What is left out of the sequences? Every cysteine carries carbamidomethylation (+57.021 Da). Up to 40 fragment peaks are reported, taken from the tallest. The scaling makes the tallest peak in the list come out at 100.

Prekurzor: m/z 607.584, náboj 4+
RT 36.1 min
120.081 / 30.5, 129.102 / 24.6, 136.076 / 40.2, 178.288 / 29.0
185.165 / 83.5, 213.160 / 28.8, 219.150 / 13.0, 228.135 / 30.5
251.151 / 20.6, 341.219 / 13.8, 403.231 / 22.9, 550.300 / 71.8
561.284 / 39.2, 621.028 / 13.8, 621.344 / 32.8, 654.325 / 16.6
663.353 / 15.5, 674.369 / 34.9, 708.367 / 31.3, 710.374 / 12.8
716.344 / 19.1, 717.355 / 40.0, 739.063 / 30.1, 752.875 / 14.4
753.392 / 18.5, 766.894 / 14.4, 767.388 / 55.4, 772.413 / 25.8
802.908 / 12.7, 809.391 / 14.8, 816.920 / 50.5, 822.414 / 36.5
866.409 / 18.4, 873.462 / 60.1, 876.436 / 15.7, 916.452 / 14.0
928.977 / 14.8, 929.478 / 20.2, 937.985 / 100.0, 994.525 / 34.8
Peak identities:
mz,ion
129.102,y1-H2O
185.165,a2
213.160,b2
228.135,internal GGL
341.219,internal GGLI
663.353,y17+++
739.063,y20+++
767.388,y13++
816.920,y14++
873.462,y15++
928.977,y16-H2O++
929.478,y16-NH3++
937.985,y16++
994.525,y17++
Hits:
- IVGGLIELVDQLAKEAENEKMK 90%
PTMs: none; Molecular formula: C106H183N27O35S; Share of listed intensity explained: 46%; Backbone bonds with an ion: 6 of 21; Source protein: Intraflagellar transport protein 20 homolog (Ift20, Q61025); Protein positions: 50-71; Residues whose order the peaks leave open: I1-V2, G3-L5, D10-K22
Likely also present: HIYFITGETKDQVANSAFVER [z=4] - b2 251.151, y3 403.231, y4 550.300, b4 561.284, b5 674.369, y6 708.367, y7 822.414

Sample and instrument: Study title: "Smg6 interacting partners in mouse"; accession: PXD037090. Sample from Mus musculus. Sample conditions: material: chromatoid body from testis; genotype: control (Smg6 floxed, Ngn3-Cre negative); extract: DDX4 immunoprecipitation (chromatoid body isolation). Enzyme used for proteolysis: trypsin. Data were collected with HCD fragmentation on LTQ Orbitrap Elite.